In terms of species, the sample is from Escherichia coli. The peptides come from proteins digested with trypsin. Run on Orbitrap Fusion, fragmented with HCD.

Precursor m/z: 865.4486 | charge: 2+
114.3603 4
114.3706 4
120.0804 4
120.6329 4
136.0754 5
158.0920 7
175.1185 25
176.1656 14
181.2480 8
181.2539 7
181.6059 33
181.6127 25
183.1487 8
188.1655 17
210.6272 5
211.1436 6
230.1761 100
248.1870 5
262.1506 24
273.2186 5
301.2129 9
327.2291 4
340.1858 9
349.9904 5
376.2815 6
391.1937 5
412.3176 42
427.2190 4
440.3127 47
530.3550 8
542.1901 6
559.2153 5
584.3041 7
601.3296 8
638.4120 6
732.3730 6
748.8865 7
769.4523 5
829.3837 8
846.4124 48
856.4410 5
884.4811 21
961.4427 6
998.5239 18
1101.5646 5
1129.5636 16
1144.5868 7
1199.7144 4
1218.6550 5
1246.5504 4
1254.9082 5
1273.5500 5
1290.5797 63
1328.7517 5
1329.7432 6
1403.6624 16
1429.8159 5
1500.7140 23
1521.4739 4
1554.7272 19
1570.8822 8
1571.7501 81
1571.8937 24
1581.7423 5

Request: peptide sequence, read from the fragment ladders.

Precursor at m/z 865.4486 and 2+, hence neutral mass 1728.883 Da.

The y ions, taken from the C-terminus, build up from water plus a proton (19.018):
y1 175.1185: +156.1007 = R
y2 262.1506: +87.0321 = S
y3 391.1937: +129.0431 = E
y5 601.3296: +210.1359 = a mass that would fit L/I + P
y6 732.3730: +131.0434 = M
y7 846.4124: +114.0394 = N
y8 961.4427: +115.0303 = D
y ion 1290.5797: +329.1370 = residues left unassigned
y ion 1403.6624: +113.0827 = L/I
How far from the last y ion to MH+? 326.23 = P with the terminal +229.16

b series, reading in from the N-terminus, initial value a proton (1.007):
b1 327.2291: +326.2218 = P with the terminal +229.16
b2 440.3127: +113.0836 = L/I
b4 638.4120: +198.0993 = a mass that would fit P + T
b5 769.4523: +131.0403 = M
b6 884.4811: +115.0288 = D
b7 998.5239: +114.0428 = N
b8 1129.5636: +131.0397 = M

Putting the steps together: (+229.16)-PL<198.0993>MDNM<210.1359>ESR. This is not a full sequence. L is written for L/I.

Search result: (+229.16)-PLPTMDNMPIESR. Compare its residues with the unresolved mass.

The gap of 198.0993 is PT, calculated 198.100.
The gap of 210.1359 is PI, calculated 210.137.
Peptide mass: 1728.874 Da (calculated).

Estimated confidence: almost certain
Fragment matches: 158.0920 y1-NH3, 175.1185 y1, 183.1487 int(LP-CO), 211.1436 int(LP), 262.1506 y2, 327.2291 b1, 340.1858 int(PIE), 391.1937 y3, 412.3176 a2, 427.2190 int(PIES), 440.3127 b2, 559.2153 int(PTMDN), 584.3041 y5-NH3, 601.3296 y5, 638.4120 b4, 732.3730 y6, 769.4523 b5, 829.3837 y7-NH3, 846.4124 y7, 856.4410 parent-H2O²⁺, 884.4811 b6, 961.4427 y8, 998.5239 b7, 1101.5646 a8, 1129.5636 b8, 1273.5500 y11-NH3, 1290.5797 y11, 1403.6624 y12